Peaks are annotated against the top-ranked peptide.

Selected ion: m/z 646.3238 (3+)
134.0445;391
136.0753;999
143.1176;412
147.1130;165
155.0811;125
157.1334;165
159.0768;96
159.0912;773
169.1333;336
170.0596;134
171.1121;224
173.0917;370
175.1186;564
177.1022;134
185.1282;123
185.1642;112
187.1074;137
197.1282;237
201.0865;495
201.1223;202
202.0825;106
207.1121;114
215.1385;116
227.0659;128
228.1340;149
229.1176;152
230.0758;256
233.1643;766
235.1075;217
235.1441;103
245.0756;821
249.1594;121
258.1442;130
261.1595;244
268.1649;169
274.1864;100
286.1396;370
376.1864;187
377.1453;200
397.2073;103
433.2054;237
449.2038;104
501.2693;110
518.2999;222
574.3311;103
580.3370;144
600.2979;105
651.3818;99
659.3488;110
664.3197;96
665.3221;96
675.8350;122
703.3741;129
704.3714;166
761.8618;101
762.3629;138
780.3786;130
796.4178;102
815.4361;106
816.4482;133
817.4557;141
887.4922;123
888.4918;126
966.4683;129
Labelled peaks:
134.0445	y1 +D
261.1595	b2 +FL
376.1864	b3 +D
433.2054	b4 +G
245.0756	y2-18
233.1643	a2
268.1649	PVA internal
286.1396	LDG internal
397.2073	PVAE internal
449.2038	DGIY internal
136.0753	immonium Y
Top candidate: FLDGIYVSEKGPTPVAED (90%)
Elemental formula: C88H133N19O30
Precursor error: +1.5 ppm
Matched intensity: 32%
Backbone bonds with an ion: 4 of 17
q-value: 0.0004
Likely co-fragmented peptide: AVGATANAEYVAIENLATR (3+), giving b2 171.1121, y1 175.1186, b3 228.1340, y5 574.3311, y6 703.3741, y8 887.4922

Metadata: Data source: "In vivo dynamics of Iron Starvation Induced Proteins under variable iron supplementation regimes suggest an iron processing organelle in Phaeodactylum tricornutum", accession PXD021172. In terms of species, the sample is from Phaeodactylum tricornutum. For digestion, trypsin was used. Tandem mass spectra were obtained on Q Exactive Plus.